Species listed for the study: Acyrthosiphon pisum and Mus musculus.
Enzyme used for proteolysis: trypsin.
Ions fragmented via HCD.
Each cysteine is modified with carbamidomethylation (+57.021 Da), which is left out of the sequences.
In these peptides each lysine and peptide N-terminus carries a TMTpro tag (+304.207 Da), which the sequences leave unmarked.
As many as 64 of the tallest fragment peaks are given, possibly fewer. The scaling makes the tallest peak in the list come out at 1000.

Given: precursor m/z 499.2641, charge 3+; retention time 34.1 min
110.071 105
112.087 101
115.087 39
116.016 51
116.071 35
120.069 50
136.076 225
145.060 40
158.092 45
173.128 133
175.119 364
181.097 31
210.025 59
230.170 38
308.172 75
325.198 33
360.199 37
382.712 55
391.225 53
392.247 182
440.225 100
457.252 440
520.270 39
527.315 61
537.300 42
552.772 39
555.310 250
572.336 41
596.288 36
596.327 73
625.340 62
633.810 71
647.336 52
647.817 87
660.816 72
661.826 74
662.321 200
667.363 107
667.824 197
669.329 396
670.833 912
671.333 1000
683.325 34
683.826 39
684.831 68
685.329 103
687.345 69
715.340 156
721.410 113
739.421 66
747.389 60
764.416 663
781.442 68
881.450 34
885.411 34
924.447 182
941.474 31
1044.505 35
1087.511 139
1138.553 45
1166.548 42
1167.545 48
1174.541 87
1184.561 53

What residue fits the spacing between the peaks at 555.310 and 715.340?
With a residue mass of 160.031, cysteine (C) with carbamidomethylation matches the gap of 160.030.

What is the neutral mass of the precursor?
M = (m/z − 1.00728) × 3 = 1494.770 Da.

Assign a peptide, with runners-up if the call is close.
SYCPARPGQR [confident]

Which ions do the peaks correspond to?
m/z 112.087: R-NH3 immonium
m/z 136.076: Y immonium
m/z 158.092: y1-NH3
m/z 175.119: y1
m/z 325.198: int PAR
m/z 360.199: y3
m/z 382.712: y7-NH3^2+
m/z 391.225: y7^2+
m/z 392.247: b1
m/z 440.225: y4-NH3
m/z 457.252: y4
m/z 520.270: b6^2+
m/z 527.315: a2
m/z 537.300: b2-H2O
m/z 552.772: y9^2+
m/z 555.310: b2
m/z 596.327: y5-NH3
m/z 667.363: y6-NH3
m/z 687.345: a3
m/z 715.340: b3
m/z 764.416: y7-NH3
m/z 781.442: y7
m/z 924.447: y8-NH3
m/z 941.474: y8
m/z 1087.511: y9-NH3

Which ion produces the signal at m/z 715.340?
That peak, m/z 715.340, is b3: the first 3 residues (SYC), charge 1+.